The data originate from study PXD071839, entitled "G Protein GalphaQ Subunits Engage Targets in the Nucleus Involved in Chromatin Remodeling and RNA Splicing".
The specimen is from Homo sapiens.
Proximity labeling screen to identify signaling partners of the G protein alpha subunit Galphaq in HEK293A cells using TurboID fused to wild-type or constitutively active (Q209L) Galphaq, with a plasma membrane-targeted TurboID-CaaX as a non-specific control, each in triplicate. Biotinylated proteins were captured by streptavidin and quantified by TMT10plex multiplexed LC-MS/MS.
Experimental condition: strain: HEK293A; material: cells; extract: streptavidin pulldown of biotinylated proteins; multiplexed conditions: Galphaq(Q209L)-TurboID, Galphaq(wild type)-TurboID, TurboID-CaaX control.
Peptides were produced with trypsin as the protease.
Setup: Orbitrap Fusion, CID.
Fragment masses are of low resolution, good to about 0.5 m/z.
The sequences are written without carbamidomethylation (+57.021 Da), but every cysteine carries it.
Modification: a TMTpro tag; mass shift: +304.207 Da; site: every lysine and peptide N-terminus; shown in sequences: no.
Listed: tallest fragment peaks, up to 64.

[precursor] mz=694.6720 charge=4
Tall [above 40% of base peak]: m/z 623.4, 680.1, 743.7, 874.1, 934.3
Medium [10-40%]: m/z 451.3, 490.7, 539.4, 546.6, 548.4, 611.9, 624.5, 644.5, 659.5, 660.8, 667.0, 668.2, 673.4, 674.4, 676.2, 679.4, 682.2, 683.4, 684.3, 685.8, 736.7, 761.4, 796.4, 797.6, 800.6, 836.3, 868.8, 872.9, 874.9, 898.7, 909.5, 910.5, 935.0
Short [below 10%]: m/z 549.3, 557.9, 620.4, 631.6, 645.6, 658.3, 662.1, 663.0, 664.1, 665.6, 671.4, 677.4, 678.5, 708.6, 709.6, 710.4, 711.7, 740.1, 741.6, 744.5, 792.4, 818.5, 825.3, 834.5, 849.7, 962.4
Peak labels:
y1: 451.3
y2: 548.4
y6++: 680.1
y8++: 800.6
y9++: 836.3
y11++: 934.3
b3: 668.2
b4: 796.4
b5: 909.5
b10++: 709.6
b12++: 834.5
b13++: 898.7
b14+++: 743.7
y11+++ or y5++: 623.4
y2 M+1: 549.3
b5 M+1: 910.5
Call: YAEQLPVAQIIHQKPK
Estimated confidence: 0.99
Bond coverage: 10 of 15
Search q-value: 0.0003
Protein match: GPI-anchor transamidase (PIGK, Q92643)
Residues: 345-360
Precursor neutral mass: 2774.659 Da